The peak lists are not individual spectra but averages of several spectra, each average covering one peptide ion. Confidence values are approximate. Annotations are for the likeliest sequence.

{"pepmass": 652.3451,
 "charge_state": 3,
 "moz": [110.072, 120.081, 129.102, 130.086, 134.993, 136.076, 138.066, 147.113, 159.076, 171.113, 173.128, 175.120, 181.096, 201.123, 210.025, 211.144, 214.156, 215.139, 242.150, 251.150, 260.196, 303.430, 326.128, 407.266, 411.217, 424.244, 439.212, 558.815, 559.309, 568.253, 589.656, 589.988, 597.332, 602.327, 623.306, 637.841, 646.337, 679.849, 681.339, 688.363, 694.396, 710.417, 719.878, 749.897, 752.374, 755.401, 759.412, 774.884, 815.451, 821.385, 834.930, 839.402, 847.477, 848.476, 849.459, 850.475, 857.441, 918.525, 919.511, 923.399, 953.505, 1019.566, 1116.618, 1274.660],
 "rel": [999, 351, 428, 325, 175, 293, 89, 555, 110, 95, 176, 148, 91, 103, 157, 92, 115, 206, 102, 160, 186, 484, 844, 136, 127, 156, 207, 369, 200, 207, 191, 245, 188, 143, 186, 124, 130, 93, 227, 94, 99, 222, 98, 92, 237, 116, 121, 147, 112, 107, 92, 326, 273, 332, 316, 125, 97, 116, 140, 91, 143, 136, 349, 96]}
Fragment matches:
imm(H) 110.072
imm(F) 120.081
y1-H2O 129.102
y1-NH3 130.086
y1 147.113
AS internal 159.076
HI internal 251.150
y2 260.196
b3 326.128
y3 407.266
a4 411.217
y6++ 424.244
b4 439.212
y9++ 558.815
y9++ M+1 559.309
b5 568.253
y15+++ 589.656
y15+++ M+1 589.988
y4 597.332
y10++ 602.327
b12++ 623.306
y11++ 637.841
precursor-H2O+++ 646.337
b13++ 679.849
b6 681.339
y12++ 694.396
y5 710.417
y13-H2O++ 749.897
b7 752.374
b14++ 774.884
y14++ 815.451
b8-H2O 821.385
b8 839.402
y6 847.477
y7 918.525
y8 1019.566
y9 1116.618
Sequence: MGHIELASPTAHIW[Trp->Kynurenin]FLK
P(correct): 99%
PTMs: oxidation to kynurenine on W14
Protein: DNA-directed RNA polymerase subunit beta' (rpoC, P0A8T7)
Protein's organism: Escherichia coli
Order taken from the database: M1-G2

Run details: Organism of origin: Escherichia coli. Tandem mass spectra were obtained by HCD.